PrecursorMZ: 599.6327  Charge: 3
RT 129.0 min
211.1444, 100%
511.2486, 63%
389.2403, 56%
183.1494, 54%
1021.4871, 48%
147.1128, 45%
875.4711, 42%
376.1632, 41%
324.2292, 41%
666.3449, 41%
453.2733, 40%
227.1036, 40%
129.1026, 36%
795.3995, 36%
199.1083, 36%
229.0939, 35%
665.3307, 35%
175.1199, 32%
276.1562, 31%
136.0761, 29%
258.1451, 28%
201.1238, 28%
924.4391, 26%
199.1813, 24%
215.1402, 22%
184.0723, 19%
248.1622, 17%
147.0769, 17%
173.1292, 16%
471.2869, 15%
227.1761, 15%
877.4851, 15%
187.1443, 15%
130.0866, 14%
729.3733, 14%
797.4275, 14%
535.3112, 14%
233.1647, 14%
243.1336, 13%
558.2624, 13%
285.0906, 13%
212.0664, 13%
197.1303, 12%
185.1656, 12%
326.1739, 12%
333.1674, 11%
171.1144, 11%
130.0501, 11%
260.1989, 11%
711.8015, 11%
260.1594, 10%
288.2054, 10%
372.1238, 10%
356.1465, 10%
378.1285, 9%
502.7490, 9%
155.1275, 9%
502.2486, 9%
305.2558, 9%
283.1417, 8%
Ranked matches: {"NNFLSSLPEEMSSLTK": "99%"}
PTMs: none
Precursor mass error: +5.6 ppm
Share of listed intensity explained: 33%
Cleavages seen: 9 of 15
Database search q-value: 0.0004
Peak labels: y1-H2O = 129.1026, y1-NH3 = 130.0866, y1 = 147.1128, b2-NH3 = 212.0664, b2 = 229.0939, y2 = 248.1622, int PEE = 356.1465, b3 = 376.1632, y9-H2O++ = 502.2486, y9-H2O++ isotope = 502.7490, y9++ = 511.2486, y5 = 535.3112, b5-H2O = 558.2624, y6 = 666.3449, y7 = 795.3995, y8 = 924.4391, y9 = 1021.4871

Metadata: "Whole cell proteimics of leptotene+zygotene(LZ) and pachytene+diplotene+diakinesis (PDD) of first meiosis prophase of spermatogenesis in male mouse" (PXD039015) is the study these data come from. Sample origin: Mus musculus. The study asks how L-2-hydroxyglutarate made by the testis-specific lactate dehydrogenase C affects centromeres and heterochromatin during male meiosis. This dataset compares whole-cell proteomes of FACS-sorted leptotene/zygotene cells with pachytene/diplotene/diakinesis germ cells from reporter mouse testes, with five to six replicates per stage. Digestion: trypsin. The instrument was Q Exactive Plus, and the fragmentation method was HCD.